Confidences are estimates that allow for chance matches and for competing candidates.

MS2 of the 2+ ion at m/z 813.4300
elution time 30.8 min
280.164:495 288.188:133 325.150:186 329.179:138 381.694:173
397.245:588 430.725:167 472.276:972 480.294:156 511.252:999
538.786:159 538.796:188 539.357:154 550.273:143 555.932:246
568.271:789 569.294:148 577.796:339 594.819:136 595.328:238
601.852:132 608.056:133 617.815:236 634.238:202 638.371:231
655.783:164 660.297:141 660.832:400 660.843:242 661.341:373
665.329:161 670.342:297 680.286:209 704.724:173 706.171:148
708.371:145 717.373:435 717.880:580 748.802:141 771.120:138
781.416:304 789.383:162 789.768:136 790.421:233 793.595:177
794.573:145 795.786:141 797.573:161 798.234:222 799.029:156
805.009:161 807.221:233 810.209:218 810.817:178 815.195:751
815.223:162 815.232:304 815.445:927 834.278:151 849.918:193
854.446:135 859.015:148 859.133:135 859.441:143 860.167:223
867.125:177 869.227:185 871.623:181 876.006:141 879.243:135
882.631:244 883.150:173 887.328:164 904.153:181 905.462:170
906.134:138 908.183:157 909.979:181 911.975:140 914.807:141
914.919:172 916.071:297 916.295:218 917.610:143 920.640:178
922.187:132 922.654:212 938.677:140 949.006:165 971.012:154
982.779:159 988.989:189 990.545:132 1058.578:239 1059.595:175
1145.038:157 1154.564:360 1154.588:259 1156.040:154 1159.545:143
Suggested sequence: ASSPPAGPPPPPTPSLVG - 90%
Matched intensity: 17%
Bond coverage: 6 of 17
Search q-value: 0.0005
Protein match: Mitochondrial import receptor subunit TOM40 homolog (Tomm40, Q9QYA2)
Species: Mus musculus
Precursor neutral mass: 1624.845 Da
Residues the ladder does not order: A1-A6, P11-T13, P14-S15, L16-G18
Ion assignments:
y3 288.188
y5 472.276
y11 1058.578
b6 511.252
b7 568.271
b8 665.329
b10 859.441
b13 1154.588
b4-H2O 325.150

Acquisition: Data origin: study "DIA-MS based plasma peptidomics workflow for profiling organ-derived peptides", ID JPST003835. The sample was obtained from Mus musculus. Conditions of this sample: material: cerebellum; extract: endogenous peptide extract. Protease treatment was omitted before the peptides were measured. These spectra were measured on timsTOF HT.